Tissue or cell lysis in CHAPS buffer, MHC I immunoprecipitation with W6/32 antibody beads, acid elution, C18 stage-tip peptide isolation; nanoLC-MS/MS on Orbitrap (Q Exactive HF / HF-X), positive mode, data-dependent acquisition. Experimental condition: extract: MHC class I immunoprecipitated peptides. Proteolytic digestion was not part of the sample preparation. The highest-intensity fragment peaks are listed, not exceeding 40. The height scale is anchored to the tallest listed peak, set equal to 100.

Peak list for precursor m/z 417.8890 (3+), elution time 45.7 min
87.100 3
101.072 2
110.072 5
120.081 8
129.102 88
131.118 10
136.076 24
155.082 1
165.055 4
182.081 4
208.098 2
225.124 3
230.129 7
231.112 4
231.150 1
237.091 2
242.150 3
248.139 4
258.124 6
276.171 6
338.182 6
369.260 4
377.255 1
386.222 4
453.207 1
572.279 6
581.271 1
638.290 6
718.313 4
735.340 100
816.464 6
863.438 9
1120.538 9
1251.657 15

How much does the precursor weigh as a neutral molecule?
1250.645 Da, obtained as 3 × (m/z − 1.00728).

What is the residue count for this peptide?
Residues: 10.

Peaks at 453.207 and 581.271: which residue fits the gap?
They sit 128.064 apart, and that matches glutamine (Q) (residue mass 128.059).

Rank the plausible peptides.
IQFKPGQDRY (0.99)

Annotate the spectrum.
101.072 (Imm-Q) | 120.081 (Imm-F) | 136.076 (Imm-Y) | 155.082 (PG internal) | 182.081 (y1) | 225.124 (b2-NH3) | 242.150 (b2) | 276.171 (FK internal) | 338.182 (y2) | 453.207 (y3) | 581.271 (y4) | 638.290 (y5) | 718.313 (y6-NH3) | 735.340 (y6) | 863.438 (y7) | 1251.657 (prec)